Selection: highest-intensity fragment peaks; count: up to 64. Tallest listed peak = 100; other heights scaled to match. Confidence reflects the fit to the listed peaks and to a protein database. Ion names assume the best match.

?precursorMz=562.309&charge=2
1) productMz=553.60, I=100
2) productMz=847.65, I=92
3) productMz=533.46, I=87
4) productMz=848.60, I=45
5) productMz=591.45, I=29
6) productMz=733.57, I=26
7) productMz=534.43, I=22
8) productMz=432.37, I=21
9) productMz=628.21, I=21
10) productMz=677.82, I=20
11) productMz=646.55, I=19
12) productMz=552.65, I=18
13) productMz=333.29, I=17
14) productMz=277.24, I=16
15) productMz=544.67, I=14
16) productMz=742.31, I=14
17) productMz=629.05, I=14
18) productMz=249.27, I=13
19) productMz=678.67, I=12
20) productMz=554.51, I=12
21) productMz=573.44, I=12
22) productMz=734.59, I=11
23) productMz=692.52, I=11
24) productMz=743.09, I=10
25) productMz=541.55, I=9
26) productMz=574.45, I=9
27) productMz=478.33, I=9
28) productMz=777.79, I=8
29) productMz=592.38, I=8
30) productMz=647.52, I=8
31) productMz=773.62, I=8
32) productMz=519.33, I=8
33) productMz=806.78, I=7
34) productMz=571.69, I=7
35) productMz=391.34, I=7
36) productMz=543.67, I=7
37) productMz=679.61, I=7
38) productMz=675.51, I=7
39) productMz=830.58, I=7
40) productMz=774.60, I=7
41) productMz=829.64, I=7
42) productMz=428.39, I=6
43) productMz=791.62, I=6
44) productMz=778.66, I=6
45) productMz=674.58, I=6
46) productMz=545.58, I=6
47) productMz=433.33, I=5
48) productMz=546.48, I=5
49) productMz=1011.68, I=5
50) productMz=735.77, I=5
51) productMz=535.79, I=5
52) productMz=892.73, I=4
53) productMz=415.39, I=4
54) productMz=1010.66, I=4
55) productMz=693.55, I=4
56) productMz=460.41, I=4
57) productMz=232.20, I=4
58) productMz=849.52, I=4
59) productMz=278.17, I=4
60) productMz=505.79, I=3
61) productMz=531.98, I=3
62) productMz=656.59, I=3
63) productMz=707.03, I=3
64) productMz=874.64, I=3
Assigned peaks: 232.20: y2; 333.29: y3; 432.37: y4; 533.46: y5; 646.55: y6; 733.57: y7; 847.65: y8; 1010.66: y9; 277.24: b2; 391.34: b3; 478.33: b4; 591.45: b5; 692.52: b6; 791.62: b7; 892.73: b8; 829.64: y8-H2O; 830.58: y8-NH3; 460.41: b4-H2O; 573.44: b5-H2O; 674.58: b6-H2O; 675.51: b6-NH3; 773.62: b7-H2O; 874.64: b8-H2O; 249.27: a2; 553.60: parent-H2O++; 433.33: y4 iso1; 534.43: y5 iso1; 592.38: b5 iso1; 647.52: y6 iso1; 693.55: b6 iso1; 734.59: y7 iso1; 848.60: y8 iso1
Interpretation: IYNSLTVTGR, probability 99%
Modifications: none
Chemical formula: C49H82N14O16
Explained intensity: 70%
Bond coverage: 8 of 9
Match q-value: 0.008
Order not shown by the fragments: G9-R10

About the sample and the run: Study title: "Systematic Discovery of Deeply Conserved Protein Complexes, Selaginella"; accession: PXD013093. Taxonomy: Selaginella moellendorffii. The sample: run type: fraction series; material: green tissue; extract: native protein extract, size exclusion chromatography; fraction: SEC fraction 12. The proteins were cleaved with trypsin. The data come from Orbitrap Fusion Lumos. Fragment tolerance: 0.5 m/z.